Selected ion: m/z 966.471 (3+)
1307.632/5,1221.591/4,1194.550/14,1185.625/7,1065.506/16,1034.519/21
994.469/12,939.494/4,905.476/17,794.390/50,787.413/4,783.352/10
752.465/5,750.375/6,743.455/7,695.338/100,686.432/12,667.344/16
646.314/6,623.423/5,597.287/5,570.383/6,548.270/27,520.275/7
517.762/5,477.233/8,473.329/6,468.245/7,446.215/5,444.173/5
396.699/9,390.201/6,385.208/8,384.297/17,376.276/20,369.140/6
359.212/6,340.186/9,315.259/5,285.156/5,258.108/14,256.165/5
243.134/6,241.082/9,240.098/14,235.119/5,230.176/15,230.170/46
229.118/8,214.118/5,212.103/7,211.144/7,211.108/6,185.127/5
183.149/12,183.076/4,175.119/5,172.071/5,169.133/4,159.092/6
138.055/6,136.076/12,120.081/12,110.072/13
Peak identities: y(1) (175.119), y(8) (794.390), y(10) (994.469), y(11) (1065.506), y(12) (1194.550), y(13) (1307.632), b(1) (390.201), b(2) (477.233), b(3) (548.270), b(4) (695.338), b(6) (905.476), b(7) (1034.519), a(3) (520.275), a(4) (667.344), internal-PL-CO (183.149), internal-PL (211.144), internal-PGG (212.103), internal-DL (229.118), internal-PH (235.119), internal-EQ-H2O (240.098), internal-LE (243.134), internal-EQ (258.108), internal-PLE (340.186), internal-IEAA (385.208), internal-QEAD (444.173), internal-PGGPH (446.215), internal-PLEQ (468.245), internal-PLEQE (597.287), Imm-H (110.072), Imm-F (120.081), cleaved tag (230.170)
Matches:
1) [TMT6plex]-C[Carbamidomethyl]SAFPLEQEADLIEAAEPGGPHSSR - 99%
Formula: C121[13C]4H194N33[15N]O43S
Explained intensity: 67%
Bond coverage: 12 of 24
Protein match: Ankyrin repeat and LEM domain-containing protein 2 (ANKLE2, Q86XL3)
Residues: 674-698
Observed mass: 2896.391 Da
Order not shown by the fragments: P5-L6, Q8-L12, A16-E17, P18-S24

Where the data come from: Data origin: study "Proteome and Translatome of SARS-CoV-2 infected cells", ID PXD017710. Species of origin: Homo sapiens. The protein sample was treated with trypsin for digestion. Mass spectrometer: Q Exactive HF. Fragmentation method: HCD.